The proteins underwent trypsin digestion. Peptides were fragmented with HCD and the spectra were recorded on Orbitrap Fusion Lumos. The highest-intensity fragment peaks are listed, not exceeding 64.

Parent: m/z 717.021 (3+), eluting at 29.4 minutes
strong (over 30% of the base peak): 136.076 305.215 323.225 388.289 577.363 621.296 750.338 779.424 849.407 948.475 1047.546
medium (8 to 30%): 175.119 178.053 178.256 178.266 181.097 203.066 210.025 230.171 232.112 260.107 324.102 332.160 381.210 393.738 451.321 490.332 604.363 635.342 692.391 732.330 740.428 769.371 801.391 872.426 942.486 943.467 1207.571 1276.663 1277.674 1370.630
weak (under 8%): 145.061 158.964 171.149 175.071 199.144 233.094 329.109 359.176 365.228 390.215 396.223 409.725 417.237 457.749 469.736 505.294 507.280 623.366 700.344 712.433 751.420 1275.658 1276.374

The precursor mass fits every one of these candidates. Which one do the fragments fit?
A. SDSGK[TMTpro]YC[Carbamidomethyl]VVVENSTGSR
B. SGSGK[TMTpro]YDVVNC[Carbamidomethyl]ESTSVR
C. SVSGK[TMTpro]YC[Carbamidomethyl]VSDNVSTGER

Answer: A

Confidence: 99%
Fragment matches:
  849.407 y8
  948.475 y9
  750.338 y7
  136.076 Y immonium
  1047.546 y10
  621.296 y6
  305.215 cleaved tag
  577.363 internal SGK[TMTpro]
  779.424 b5
  1207.571 y11
  175.119 y1
  203.066 b2
  490.332 internal GK[TMTpro]
  324.102 internal YC[Carbamidomethyl]
  692.391 internal DSGK[TMTpro]
  942.486 b6
  381.210 b5-H2O²⁺
  260.107 internal C[Carbamidomethyl]V
  232.112 internal C[Carbamidomethyl]V-CO
  740.428 internal SGK[TMTpro]Y
  1370.630 y12
  732.330 y7-H2O
  329.109 b4-H2O
  390.215 b5²⁺
  171.149 internal VV-CO
  199.144 internal VV
  175.071 a2
  359.176 internal C[Carbamidomethyl]VV
  145.061 internal SG